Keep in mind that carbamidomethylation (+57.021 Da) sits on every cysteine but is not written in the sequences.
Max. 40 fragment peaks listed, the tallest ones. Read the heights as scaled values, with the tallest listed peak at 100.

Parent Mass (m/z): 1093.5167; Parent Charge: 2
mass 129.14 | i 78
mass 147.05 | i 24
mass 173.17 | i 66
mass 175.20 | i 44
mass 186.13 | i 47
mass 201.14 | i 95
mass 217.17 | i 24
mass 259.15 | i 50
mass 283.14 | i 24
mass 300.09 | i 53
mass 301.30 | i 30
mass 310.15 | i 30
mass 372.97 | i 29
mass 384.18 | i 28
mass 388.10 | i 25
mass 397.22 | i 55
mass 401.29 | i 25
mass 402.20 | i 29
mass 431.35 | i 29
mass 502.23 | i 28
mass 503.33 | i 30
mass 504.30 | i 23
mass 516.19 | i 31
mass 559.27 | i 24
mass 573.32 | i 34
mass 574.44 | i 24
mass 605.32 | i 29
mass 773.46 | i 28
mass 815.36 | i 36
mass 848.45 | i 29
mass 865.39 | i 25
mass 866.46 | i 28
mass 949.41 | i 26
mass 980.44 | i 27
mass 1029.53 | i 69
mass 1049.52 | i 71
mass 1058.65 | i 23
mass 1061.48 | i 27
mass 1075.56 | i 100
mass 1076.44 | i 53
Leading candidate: SIVTDGKPQTDNDTGM(ox)ISYK 99%
PTMs: oxidation on M16
Elemental formula: C91H148N24O36S
Theoretical neutral mass: 2185.0209 Da
Share of listed intensity explained: 37%
Bonds covered: 9 of 19
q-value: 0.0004
Observed mass: 2185.019 Da
Stretches of unproven order: S1-I2, K7-D13, T14-I17
Ions assigned: 129.14 -> y1-H2O, 147.05 -> y1, 173.17 -> a2, 201.14 -> b2, 283.14 -> b3-NH3, 300.09 -> b3, 310.15 -> y2, 384.18 -> b4-NH3, 397.22 -> y3, 401.29 -> b4, 516.19 -> b5, 573.32 -> b6, 815.36 -> y7

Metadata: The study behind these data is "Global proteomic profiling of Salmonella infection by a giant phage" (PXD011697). The sample derives from Salmonella phage SPN3US. Experimental condition: material: cells; medium: M9CA medium with glucose. Digestion of the proteins employed trypsin. Analysis was carried out on Orbitrap Fusion Lumos. Expect fragment mass errors of up to 0.5 m/z.